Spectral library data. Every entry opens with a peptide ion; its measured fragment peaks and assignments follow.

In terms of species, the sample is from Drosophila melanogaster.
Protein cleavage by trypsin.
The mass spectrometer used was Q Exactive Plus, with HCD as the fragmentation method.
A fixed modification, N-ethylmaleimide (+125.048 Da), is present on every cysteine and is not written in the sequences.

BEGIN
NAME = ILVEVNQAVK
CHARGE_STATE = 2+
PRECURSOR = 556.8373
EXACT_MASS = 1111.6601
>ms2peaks
999.583 ... 8% "y9",
917.473 ... 9%,
886.500 ... 54% "y8",
838.433 ... 4%,
837.439 ... 4%,
787.431 ... 30% "y7",
777.378 ... 3%,
747.362 ... 9%,
740.389 ... 3%,
739.363 ... 7%,
705.333 ... 3%,
668.834 ... 6%,
658.389 ... 17% "y6",
633.313 ... 3%,
619.306 ... 3%,
559.320 ... 9% "y5",
518.590 ... 4%,
518.256 ... 4%,
507.765 ... 39%,
507.271 ... 4%,
443.753 ... 4% "y8 2+",
422.880 ... 4%,
419.222 ... 4%,
396.225 ... 4%,
392.194 ... 3%,
385.257 ... 3%,
383.681 ... 3%,
342.203 ... 3% "internal-LVE",
339.240 ... 4%,
317.218 ... 4% "y3",
276.167 ... 26%,
268.166 ... 5%,
254.150 ... 5%,
249.124 ... 4%,
229.119 ... 9% "internal-VE",
227.176 ... 46% "b2",
226.155 ... 3%,
216.098 ... 3%,
213.160 ... 3% "internal-LV",
201.632 ... 3%,
201.124 ... 7% "internal-VE-CO",
199.181 ... 59% "a2",
197.129 ... 4%,
185.165 ... 7% "internal-LV-CO",
184.071 ... 3%,
175.119 ... 10%,
173.092 ... 3%,
169.134 ... 4%,
155.082 ... 4%,
147.113 ... 12% "y1",
136.076 ... 13%,
130.087 ... 6% "y1-NH3",
129.103 ... 12% "y1-H2O",
129.066 ... 3%,
120.081 ... 14%,
110.072 ... 9%,
102.055 ... 5% "imm(E)",
101.072 ... 6% "imm(Q)",
98.499 ... 3%,
97.171 ... 8%,
87.056 ... 9% "imm(N)",
86.097 ... 100% "imm(L/I)",
84.082 ... 8% "imm(K-NH3)",
84.045 ... 8% "imm(E-H2O)"
END
Assignment confidence: 0.99

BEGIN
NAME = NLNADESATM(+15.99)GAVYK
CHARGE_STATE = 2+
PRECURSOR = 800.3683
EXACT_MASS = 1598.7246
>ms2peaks
1496.660 ... 4%,
1372.606 ... 46% "y13",
1355.581 ... 8% "y13-NH3",
1308.604 ... 14% "y13-CH4SO",
1258.562 ... 29% "y12",
1194.557 ... 10% "y12-CH4SO",
1187.525 ... 47% "y11",
1169.513 ... 6% "y11-H2O",
1123.527 ... 15% "y11-CH4SO",
1115.542 ... 22%,
1072.496 ... 25% "y10",
1054.493 ... 6% "y10-H2O",
1051.543 ... 6%,
1008.503 ... 7% "y10-CH4SO",
943.456 ... 40% "y9",
879.457 ... 12% "y9-CH4SO",
856.423 ... 20% "y8",
792.429 ... 6% "y8-CH4SO",
792.362 ... 4%,
785.385 ... 22% "y7",
767.900 ... 5%,
767.377 ... 10% "y7-H2O",
721.390 ... 5% "y7-CH4SO",
714.631 ... 4%,
686.808 ... 4% "y13 2+",
684.338 ... 9% "y6",
558.272 ... 6%,
537.304 ... 12% "y5",
528.242 ... 6% "b5",
511.215 ... 4% "b5-NH3",
483.294 ... 4%,
455.298 ... 4%,
430.157 ... 5% "internal-NADE",
413.215 ... 18% "b4",
409.245 ... 15% "y3",
384.225 ... 6%,
370.209 ... 6%,
342.177 ... 23% "b3",
329.146 ... 6%,
327.167 ... 4%,
325.151 ... 11% "b3-NH3",
314.183 ... 4% "a3",
310.176 ... 22% "y2",
309.155 ... 5%,
308.124 ... 6%,
301.114 ... 7% "internal-NAD",
299.172 ... 5% "internal-LNA",
272.172 ... 6%,
271.140 ... 4%,
256.130 ... 4%,
245.077 ... 5% "internal-DE",
244.166 ... 7%,
228.134 ... 72% "b2",
214.119 ... 6%,
211.108 ... 9% "b2-NH3",
200.139 ... 100% "a2",
186.124 ... 6%,
186.087 ... 16% "internal-NA",
183.113 ... 13%,
158.093 ... 6% "internal-NA-CO",
155.118 ... 6%,
147.113 ... 12% "y1",
130.087 ... 4% "y1-NH3",
129.102 ... 10% "y1-H2O"
END
Assignment confidence: 0.99

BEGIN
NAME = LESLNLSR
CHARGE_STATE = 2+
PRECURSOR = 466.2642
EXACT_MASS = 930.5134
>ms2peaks
830.418 ... 2%,
818.436 ... 6% "y7",
800.428 ... 2% "y7-H2O",
744.400 ... 3%,
717.463 ... 1%,
717.334 ... 5%,
689.395 ... 38% "y6",
672.283 ... 2%,
602.363 ... 4% "y5",
593.314 ... 2%,
588.289 ... 2%,
493.242 ... 3%,
489.278 ... 7% "y4",
475.231 ... 6%,
451.229 ... 2%,
432.089 ... 2%,
415.711 ... 2%,
375.236 ... 2% "y3",
362.027 ... 2%,
350.164 ... 3%,
330.166 ... 2% "b3",
294.648 ... 5%,
291.166 ... 6%,
272.103 ... 2%,
262.151 ... 4% "y2",
249.160 ... 2%,
243.134 ... 17% "b2",
238.119 ... 2%,
228.134 ... 2% "internal-LN",
215.139 ... 28% "a2",
213.160 ... 4%,
204.135 ... 3%,
201.124 ... 3% "internal-SL",
197.129 ... 2%,
190.053 ... 5%,
187.144 ... 3%,
187.108 ... 2%,
185.165 ... 11%,
175.119 ... 10% "y1",
175.087 ... 2%,
173.129 ... 5% "internal-SL-CO",
161.074 ... 3%,
147.113 ... 6%,
143.118 ... 1%,
136.076 ... 6%,
130.086 ... 6%,
129.103 ... 11%,
120.081 ... 3%,
113.071 ... 7%,
112.087 ... 2% "imm(R-NH3)",
110.072 ... 8%,
102.055 ... 7% "imm(E)",
101.072 ... 2%,
98.061 ... 2%,
97.169 ... 3%,
88.040 ... 2%,
87.056 ... 2% "imm(N)",
86.097 ... 100% "imm(L/I)",
84.081 ... 11%,
84.045 ... 6% "imm(E-H2O)",
76.599 ... 2%,
74.061 ... 3%,
72.082 ... 39%,
70.066 ... 6%
END
Assignment confidence: 0.99

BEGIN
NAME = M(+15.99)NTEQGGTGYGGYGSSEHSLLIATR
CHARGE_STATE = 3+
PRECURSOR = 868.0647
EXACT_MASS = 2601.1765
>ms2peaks
1547.790 ... 13% "y15",
1507.569 ... 8%,
1448.684 ... 18%,
1377.647 ... 34%,
1357.663 ... 29%,
1270.674 ... 25% "y12",
1263.598 ... 26%,
1213.655 ... 9% "y11",
1171.058 ... 23% "y23 2+",
1162.054 ... 8% "y23-H2O 2+",
1132.561 ... 66%,
1126.627 ... 11% "y10",
1120.532 ... 39% "y22 2+",
1111.526 ... 14% "y22-H2O 2+",
1103.522 ... 9%,
1056.010 ... 26% "y21 2+",
1047.502 ... 54% "y21-NH3 2+",
1047.003 ... 17% "y21-H2O 2+",
1045.530 ... 33%,
991.982 ... 100% "y20 2+",
982.981 ... 15% "y20-H2O 2+",
974.492 ... 44%,
963.472 ... 38% "y19 2+",
954.464 ... 9% "y19-H2O 2+",
934.960 ... 19% "y18 2+",
910.545 ... 19% "y8",
887.459 ... 18%,
884.437 ... 42% "y17 2+",
862.395 ... 33% "p-NH3 3+",
862.059 ... 15% "p-H2O 3+",
858.970 ... 13%,
856.725 ... 9%,
855.926 ... 21% "y16 2+",
846.732 ... 11% "p-CH4SO 3+",
840.730 ... 9%,
788.389 ... 48%,
775.039 ... 8%,
774.395 ... 42% "y15 2+",
773.485 ... 20% "y7",
745.883 ... 17% "y14 2+",
717.362 ... 21%,
686.454 ... 11% "y6",
635.841 ... 19% "y12 2+",
620.235 ... 9% "b5",
618.285 ... 16%,
602.297 ... 12%,
585.271 ... 9%,
573.371 ... 16% "y5",
492.177 ... 15% "b4",
474.165 ... 14% "b4-H2O",
460.288 ... 16% "y4",
455.777 ... 8% "y8 2+",
454.230 ... 11%,
363.134 ... 29% "b3",
357.214 ... 10%,
347.204 ... 28% "y3",
345.123 ... 11% "b3-H2O",
299.135 ... 8% "b3-CH4SO",
286.176 ... 21% "internal-IAT",
262.086 ... 71% "b2",
245.059 ... 9% "b2-NH3",
217.065 ... 19%,
199.181 ... 11%,
198.087 ... 14% "b2-CH4SO"
END
Assignment confidence: 0.99

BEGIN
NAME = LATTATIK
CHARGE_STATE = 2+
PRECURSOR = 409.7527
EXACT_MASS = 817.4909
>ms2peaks
713.354 ... 2%,
705.414 ... 9% "y7",
703.434 ... 4%,
687.405 ... 4% "y7-H2O",
634.377 ... 20% "y6",
618.382 ... 12%,
575.341 ... 20%,
557.330 ... 2%,
533.329 ... 2% "y5",
519.312 ... 3%,
518.257 ... 3%,
516.289 ... 5%,
458.261 ... 2% "b5",
432.282 ... 2% "y4",
429.235 ... 2%,
420.246 ... 2%,
400.745 ... 5% "p-H2O 2+",
399.757 ... 5%,
391.684 ... 2%,
379.227 ... 2%,
375.188 ... 2% "internal-TTAT",
359.266 ... 4%,
357.177 ... 2%,
352.723 ... 5%,
352.221 ... 5%,
344.206 ... 6% "y7-H2O 2+",
343.708 ... 2%,
316.150 ... 6%,
288.203 ... 3%,
273.135 ... 4%,
260.197 ... 6% "y2",
256.130 ... 2%,
242.186 ... 6% "y2-H2O",
201.124 ... 12%,
185.129 ... 15% "b2",
180.102 ... 2%,
175.119 ... 7%,
174.055 ... 3%,
173.129 ... 22%,
159.092 ... 2%,
157.134 ... 22% "a2",
147.113 ... 20% "y1",
143.118 ... 2%,
136.076 ... 5%,
130.087 ... 10% "y1-NH3",
129.107 ... 2%,
129.102 ... 74% "y1-H2O",
120.081 ... 2%,
112.087 ... 2%,
110.072 ... 5%,
102.055 ... 2%,
101.071 ... 2%,
97.169 ... 4%,
88.040 ... 10%,
87.056 ... 3%,
86.097 ... 100% "imm(L/I)",
84.081 ... 22% "imm(K-NH3)",
84.045 ... 6%,
74.061 ... 6% "imm(T)",
72.082 ... 17%,
70.066 ... 10%,
63.513 ... 2%,
63.511 ... 13%,
60.045 ... 2%
END
Assignment confidence: 0.99